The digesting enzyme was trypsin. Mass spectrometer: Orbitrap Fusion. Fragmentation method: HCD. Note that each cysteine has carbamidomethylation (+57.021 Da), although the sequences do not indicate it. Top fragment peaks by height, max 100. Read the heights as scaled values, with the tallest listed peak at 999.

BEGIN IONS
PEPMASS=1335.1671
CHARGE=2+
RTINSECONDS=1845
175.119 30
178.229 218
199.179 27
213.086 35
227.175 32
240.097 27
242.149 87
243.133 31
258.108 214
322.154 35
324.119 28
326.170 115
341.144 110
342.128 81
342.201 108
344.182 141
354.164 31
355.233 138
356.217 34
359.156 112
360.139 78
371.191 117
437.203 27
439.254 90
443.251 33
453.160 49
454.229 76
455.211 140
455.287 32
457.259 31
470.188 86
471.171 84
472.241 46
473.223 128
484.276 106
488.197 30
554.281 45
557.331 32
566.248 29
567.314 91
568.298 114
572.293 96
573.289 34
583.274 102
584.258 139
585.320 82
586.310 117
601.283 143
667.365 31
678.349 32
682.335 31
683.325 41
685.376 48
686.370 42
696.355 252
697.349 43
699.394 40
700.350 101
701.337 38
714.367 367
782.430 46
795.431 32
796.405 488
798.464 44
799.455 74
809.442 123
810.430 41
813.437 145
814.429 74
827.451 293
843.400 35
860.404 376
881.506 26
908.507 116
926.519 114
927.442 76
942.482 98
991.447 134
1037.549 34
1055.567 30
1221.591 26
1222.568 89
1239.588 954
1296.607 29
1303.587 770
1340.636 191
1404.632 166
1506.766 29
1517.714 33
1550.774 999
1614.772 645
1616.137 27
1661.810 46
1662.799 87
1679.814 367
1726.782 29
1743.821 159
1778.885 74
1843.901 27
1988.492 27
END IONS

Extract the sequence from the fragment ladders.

The neutral mass of the precursor (m/z 1335.1671, 2+) is 2668.320 Da.

The y ions, taken from the C-terminus, build up from water plus a proton (19.018):
y1 175.119: +156.101 = R
y2 322.154: +147.035 = M(+15.99)
y 860.404: +538.250 = a gap (residues unknown)
y 991.447: +131.043 = M
y 1303.587: +312.140 = a gap (residues unknown)
y 1404.632: +101.045 = T
y 1517.714: +113.082 = L/I
y 1614.772: +97.058 = P
y 1743.821: +129.049 = E
How far from the last y ion to MH+? 925.51 = a gap (residues unknown)

Stepping through the b ions from the N-terminus, beginning from a proton (1.007):
b2 227.175: +226.168 = possibly L/I + L/I
b3 355.233: +128.058 = Q
b4 484.276: +129.043 = E
b5 585.320: +101.044 = T
b6 714.367: +129.047 = E
b7 827.451: +113.084 = L/I
b8 926.519: +99.068 = V
b9 1055.567: +129.048 = E

Sequence with mass gaps: (226.168 Da)QETELVEPLT(312.140 Da)M(538.250 Da)M(+15.99)R. Leu and Ile weigh the same, so both are written L.

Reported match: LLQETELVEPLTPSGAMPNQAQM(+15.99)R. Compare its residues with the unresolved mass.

LL accounts for the 226.168 gap (calc. 226.168).
PSGA accounts for the 312.140 gap (calc. 312.143).
PNQAQ accounts for the 538.250 gap (calc. 538.250).
Whole peptide: calculated 2668.320 Da, measured 2668.320.

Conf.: high
Fragment ions: 175.12 -> y1 +R, 322.15 -> y2 +M(+15.99), 860.40 -> y7, 991.45 -> y8 +M, 1303.59 -> y12, 1404.63 -> y13 +T, 1517.71 -> y14 +L, 1614.77 -> y15 +P, 1743.82 -> y16 +E, 227.18 -> b2 +LL, 355.23 -> b3 +Q, 484.28 -> b4 +E, 585.32 -> b5 +T, 714.37 -> b6 +E, 827.45 -> b7 +L, 926.52 -> b8 +V, 1055.57 -> b9 +E, 796.41 -> y7-CH4SO, 927.44 -> y8-CH4SO, 1239.59 -> y12-CH4SO, 1340.64 -> y13-CH4SO, 1550.77 -> y15-CH4SO, 1679.81 -> y16-CH4SO, 1726.78 -> y16-NH3, 1778.89 -> y17-CH4SO, 567.31 -> b5-H2O, 568.30 -> b5-NH3, 696.36 -> b6-H2O, 809.44 -> b7-H2O, 810.43 -> b7-NH3, 908.51 -> b8-H2O, 1037.55 -> b9-H2O, 199.18 -> a2, 557.33 -> a5, 686.37 -> a6, 799.46 -> a7, 326.17 -> internal VEP, 341.14 -> internal QET-H2O, 342.13 -> internal ETE-H2O, 342.20 -> internal ELV, 344.18 -> internal TEL, 359.16 -> internal QET, 360.14 -> internal ETE, 371.19 -> internal LQE, 439.25 -> internal LVEP, 443.25 -> internal TELV, 472.24 -> internal LQET, 473.22 -> internal ETEL, 488.20 -> internal QETE